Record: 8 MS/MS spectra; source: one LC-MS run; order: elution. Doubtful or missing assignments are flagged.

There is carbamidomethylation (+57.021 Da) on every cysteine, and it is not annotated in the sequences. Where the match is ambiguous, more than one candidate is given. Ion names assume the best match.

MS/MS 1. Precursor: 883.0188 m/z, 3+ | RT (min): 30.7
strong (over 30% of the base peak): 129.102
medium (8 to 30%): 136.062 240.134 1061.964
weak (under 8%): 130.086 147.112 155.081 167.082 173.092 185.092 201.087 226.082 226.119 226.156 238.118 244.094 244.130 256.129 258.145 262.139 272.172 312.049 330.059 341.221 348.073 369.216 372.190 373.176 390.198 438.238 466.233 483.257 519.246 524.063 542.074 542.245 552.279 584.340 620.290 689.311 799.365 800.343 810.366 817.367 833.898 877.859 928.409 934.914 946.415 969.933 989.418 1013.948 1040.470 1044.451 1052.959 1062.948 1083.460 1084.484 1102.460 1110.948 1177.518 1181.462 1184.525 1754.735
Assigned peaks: 129.10: y1-H2O+; 1083.46: y9-H3PO4+; 147.11: y1+; 173.09: a2+; 946.42: y8-H3PO4+; 262.14: y2+; 1110.95: y19-H3PO4++; 689.31: y6-H3PO4+; 620.29: y5+; 390.20: y3+; 817.37: y7-H3PO4+; 130.09: y1-NH3+; 201.09: b2+; 373.18: y3-NH3+; 372.19: y3-H2O+; 1184.53: y10-H3PO4+; 519.25: y4+; 542.25: y9-H3PO4++; 1181.46: y9+; 244.13: y2-H2O+
Best candidate: AEKPS(ph)ALNSEEETHEQS(ph)TEQDK
Certainty: 65%
Not ruled out: AEKPSALNS(ph)EEETHEQS(ph)TEQDK (confidence 30%)
Same sequence; the site is what is uncertain.

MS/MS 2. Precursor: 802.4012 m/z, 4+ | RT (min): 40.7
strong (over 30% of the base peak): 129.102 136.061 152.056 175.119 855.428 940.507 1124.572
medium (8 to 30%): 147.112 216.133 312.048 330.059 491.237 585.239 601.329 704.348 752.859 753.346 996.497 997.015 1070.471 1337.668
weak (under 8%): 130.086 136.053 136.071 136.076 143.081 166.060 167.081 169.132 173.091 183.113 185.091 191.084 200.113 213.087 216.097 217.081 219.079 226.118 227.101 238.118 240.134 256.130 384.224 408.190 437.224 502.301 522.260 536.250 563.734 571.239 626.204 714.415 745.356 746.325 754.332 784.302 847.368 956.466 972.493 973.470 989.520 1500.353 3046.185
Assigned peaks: 940.51: y8+; 175.12: y1+; 1337.67: y12+; 601.33: y5+; 996.50: y19++; 1070.47: b10-NH3+; 714.42: y6+; 989.52: b10-H3PO4+
Best candidate: QGRPS(ph)PTSPVKPSSPASKPDGQPELPLTDR
Certainty: 30%
Not ruled out: QGRPSPTS(ph)PVKPSSPASKPDGQPELPLTDR (confidence 25%)
Same sequence; the site is what is uncertain.

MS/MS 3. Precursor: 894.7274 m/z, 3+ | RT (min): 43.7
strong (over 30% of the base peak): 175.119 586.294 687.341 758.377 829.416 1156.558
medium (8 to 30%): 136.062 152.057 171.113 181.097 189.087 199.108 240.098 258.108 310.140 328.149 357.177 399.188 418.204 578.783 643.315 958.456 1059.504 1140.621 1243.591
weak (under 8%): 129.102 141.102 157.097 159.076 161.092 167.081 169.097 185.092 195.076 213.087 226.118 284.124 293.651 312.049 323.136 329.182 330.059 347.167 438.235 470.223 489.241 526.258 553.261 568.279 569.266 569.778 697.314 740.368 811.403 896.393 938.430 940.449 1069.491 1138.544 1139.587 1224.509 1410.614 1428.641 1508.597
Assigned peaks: 586.29: y6+; 758.38: y8+; 829.42: y9+; 687.34: y7+; 1156.56: y12+; 175.12: y1+; 958.46: y10+; 1059.50: y11+; 357.18: b4-H3PO4+; 181.10: internal-PT-H2O; 199.11: internal-PT; 328.15: internal-PTE; 310.14: internal-PTE-H2O; 258.11: b3-H3PO4+; 171.11: internal-PT-CO; 399.19: internal-PTEA; 189.09: b2+; 1243.59: y13+; 578.78: y12++; 418.20: y4+; 811.40: y9-H2O+; 940.45: y10-H2O+; 489.24: y5+; 293.65: y6++; 569.27: y6-NH3+; 1138.54: y12-H2O+; 185.09: internal-SP; 1508.60: b14-H2O+; 167.08: internal-SP-H2O; 141.10: internal-PA-CO; 347.17: y3+; 740.37: y8-H2O+; 161.09: a2+; 169.10: internal-PA; 569.78: y12-H2O++; 159.08: internal-SA; 1428.64: b14-H3PO4+; 157.10: internal-SP-CO; 470.22: internal-PTEAA; 568.28: y6-H2O+
Best candidate: TSS(ph)VVEEHFQGSASPTEAATPAAGDR
Certainty: 65%
Not ruled out: TSSVVEEHFQGS(ph)ASPTEAATPAAGDR (confidence 25%)
Same sequence; the site is what is uncertain.

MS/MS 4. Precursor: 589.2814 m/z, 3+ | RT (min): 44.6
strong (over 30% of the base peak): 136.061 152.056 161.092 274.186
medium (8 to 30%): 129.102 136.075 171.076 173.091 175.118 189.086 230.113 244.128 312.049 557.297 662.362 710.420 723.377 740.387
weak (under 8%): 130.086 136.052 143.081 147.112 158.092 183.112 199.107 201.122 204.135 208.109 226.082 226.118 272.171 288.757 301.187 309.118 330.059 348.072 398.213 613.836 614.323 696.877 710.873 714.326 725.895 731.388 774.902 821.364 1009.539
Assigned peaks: 274.19: y2+; 161.09: a2+; 175.12: y1+; 662.36: y11++; 189.09: b2+; 171.08: b2-H2O+; 710.42: y6+; 557.30: y9++; 740.39: y13-H3PO4++; 613.84: y10++; 696.88: y12-H3PO4++; 158.09: y1-NH3+
Best candidate: TSSS(ph)PLSCRPLPEVR
Certainty: 98%

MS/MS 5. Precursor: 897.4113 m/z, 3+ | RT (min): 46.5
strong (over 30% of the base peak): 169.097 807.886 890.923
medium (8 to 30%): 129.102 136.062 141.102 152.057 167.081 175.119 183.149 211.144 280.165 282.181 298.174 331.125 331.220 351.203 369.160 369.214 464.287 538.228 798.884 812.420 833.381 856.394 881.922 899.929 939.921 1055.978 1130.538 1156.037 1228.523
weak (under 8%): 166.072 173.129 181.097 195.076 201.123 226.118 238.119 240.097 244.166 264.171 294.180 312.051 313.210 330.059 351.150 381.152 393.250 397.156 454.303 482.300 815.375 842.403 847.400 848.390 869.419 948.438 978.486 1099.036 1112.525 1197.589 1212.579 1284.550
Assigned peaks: 890.92: y17-H3PO4++; 807.89: y15++; 169.10: b2+; 141.10: a2+; 183.15: internal-PI-CO; 331.22: y2+; 175.12: y1+; 351.20: b4-H2O+; 798.88: y15-H2O++; 280.17: internal-PIS-H2O; 1055.98: y20-H3PO4++; 369.21: b4+; 1156.04: y22-H3PO4++; 298.17: internal-PIS; 939.92: y17++; 812.42: b8+; 464.29: b5-H2O+; 211.14: internal-PI; 331.13: internal-SQD; 282.18: b3+; 201.12: internal-IS; 482.30: b5+; 948.44: y8+; 454.30: a5+; 842.40: y16-H3PO4++; 1112.53: y21-H3PO4++; 264.17: b3-H2O+; 978.49: b10-H3PO4+; 313.21: y2-H2O+; 1212.58: y23-H3PO4++; 173.13: internal-IS-CO
Best candidate: APISLSQDPS(ph)PPLNGSTTSCGPDRR
Certainty: 60%
Not ruled out: APISLSQDPSPPLNGSTTS(ph)CGPDRR (confidence 15%); APISLSQDPSPPLNGSTT(ph)SCGPDRR (confidence 5%)
Same sequence; the site is what is uncertain.

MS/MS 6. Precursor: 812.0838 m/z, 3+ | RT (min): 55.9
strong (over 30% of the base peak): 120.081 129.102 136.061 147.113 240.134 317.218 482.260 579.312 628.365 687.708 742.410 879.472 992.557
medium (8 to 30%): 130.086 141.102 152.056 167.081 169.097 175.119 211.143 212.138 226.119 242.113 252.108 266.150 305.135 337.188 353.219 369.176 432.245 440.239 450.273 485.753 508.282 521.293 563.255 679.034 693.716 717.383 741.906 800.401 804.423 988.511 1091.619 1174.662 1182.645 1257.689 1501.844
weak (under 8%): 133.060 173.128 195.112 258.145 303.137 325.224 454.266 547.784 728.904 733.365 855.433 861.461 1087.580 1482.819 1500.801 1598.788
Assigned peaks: 240.13: b3-H2O+; 579.31: internal-PPAALE; 317.22: y3+; 628.37: y6+; 742.41: y7+; 879.47: y8+; 147.11: y1+; 129.10: y1-H2O+; 482.26: internal-PAALE; 992.56: y9+; 169.10: internal-PA; 226.12: internal-PQ; 130.09: y1-NH3+; 266.15: internal-PPA; 337.19: b4-H2O+; 450.27: internal-PPAAL; 440.24: y8++; 432.25: y4+; 353.22: internal-PAAL; 211.14: internal-LP; 141.10: internal-PA-CO; 1091.62: y10+; 1174.66: y11-H3PO4+; 252.11: internal-HN; 369.18: internal-PVDG; 195.11: internal-PP; 1500.80: y14-H3PO4+; 258.15: b3+; 861.46: y8-H2O+; 1598.79: y14+
Best candidate: GSLPPAALEPQTT(ph)VIHNPVDGIK
Certainty: 65%
Not ruled out: GSLPPAALEPQT(ph)TVIHNPVDGIK (confidence 30%)
Same sequence; the site is what is uncertain.

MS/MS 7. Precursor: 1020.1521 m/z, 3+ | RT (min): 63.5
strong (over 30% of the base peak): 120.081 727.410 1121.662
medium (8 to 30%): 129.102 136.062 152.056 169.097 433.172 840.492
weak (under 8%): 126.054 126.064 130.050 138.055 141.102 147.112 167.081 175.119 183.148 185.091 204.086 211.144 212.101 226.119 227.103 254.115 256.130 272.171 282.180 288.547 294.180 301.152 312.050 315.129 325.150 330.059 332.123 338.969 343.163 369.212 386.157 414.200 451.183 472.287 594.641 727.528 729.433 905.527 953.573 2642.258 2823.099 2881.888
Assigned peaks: 727.41: y7+; 1121.66: y11+; 120.08: imm(F); 169.10: internal-PA; 840.49: y8+; 433.17: b4-H2O+; 175.12: y1+; 141.10: internal-PA-CO; 282.18: internal-PAL; 953.57: y9+; 343.16: internal-SSPA; 332.12: b3-H2O+; 272.17: y2+; 451.18: b4+; 256.13: internal-SPA; 369.21: internal-SPAL; 211.14: internal-LP; 167.08: internal-SP-H2O; 472.29: y4+; 183.15: internal-LP-CO; 185.09: internal-SP
Best candidate: DSFTFSDEKLNS(ph)PTNSSPALLPSAVTPR
Certainty: 45%
Not ruled out: DSFTFSDEKLNSPTNSS(ph)PALLPSAVTPR (confidence 35%); DSFTFSDEKLNSPTNS(ph)SPALLPSAVTPR (confidence 5%)
Same sequence; the site is what is uncertain.

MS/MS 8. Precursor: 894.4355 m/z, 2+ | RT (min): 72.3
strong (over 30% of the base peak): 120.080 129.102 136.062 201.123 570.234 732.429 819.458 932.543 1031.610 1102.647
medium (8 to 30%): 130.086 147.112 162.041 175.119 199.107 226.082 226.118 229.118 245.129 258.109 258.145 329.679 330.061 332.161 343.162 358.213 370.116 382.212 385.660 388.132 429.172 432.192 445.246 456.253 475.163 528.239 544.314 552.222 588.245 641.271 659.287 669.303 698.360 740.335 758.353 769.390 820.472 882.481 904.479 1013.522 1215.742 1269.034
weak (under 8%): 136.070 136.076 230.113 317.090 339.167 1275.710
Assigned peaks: 1102.65: y10+; 819.46: y7+; 1031.61: y9+; 932.54: y8+; 732.43: y6+; 201.12: internal-SL; 129.10: y1-H2O+; 120.08: imm(F); 229.12: internal-VE; 588.25: b6-H3PO4+; 758.35: b8-H3PO4+; 1215.74: y11+; 147.11: y1+; 245.13: internal-PF; 332.16: internal-SPF; 388.13: b4-H3PO4+; 432.19: internal-CSLA; 358.21: internal-PFL; 475.16: b5-H3PO4+; 445.25: internal-ISPF; 258.15: y2-H2O+; 130.09: y1-NH3+
Best candidate: ASS(ph)CSLAVISPFLVEK
Certainty: 35%
Not ruled out: ASSCS(ph)LAVISPFLVEK (confidence 35%); AS(ph)SCSLAVISPFLVEK (confidence 25%)
Same sequence; the site is what is uncertain.

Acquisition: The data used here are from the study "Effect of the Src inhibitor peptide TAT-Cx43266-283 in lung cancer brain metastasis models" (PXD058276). The sample derives from Mus musculus. The study tests whether the Src inhibitor peptide TAT-Cx43266-283 acts against lung cancer brain metastasis, using cancer stem cells from the murine LLC lung cancer line in vitro and as intracranial implants in immunocompetent mice. Phosphoproteomics of cells or brain tumour tissue was used to find signalling pathways changed by the peptide. Conditions of this sample: extract: phosphopeptides (titanium dioxide enrichment). The protease used was trypsin. Measurements were performed with Q Exactive as the instrument.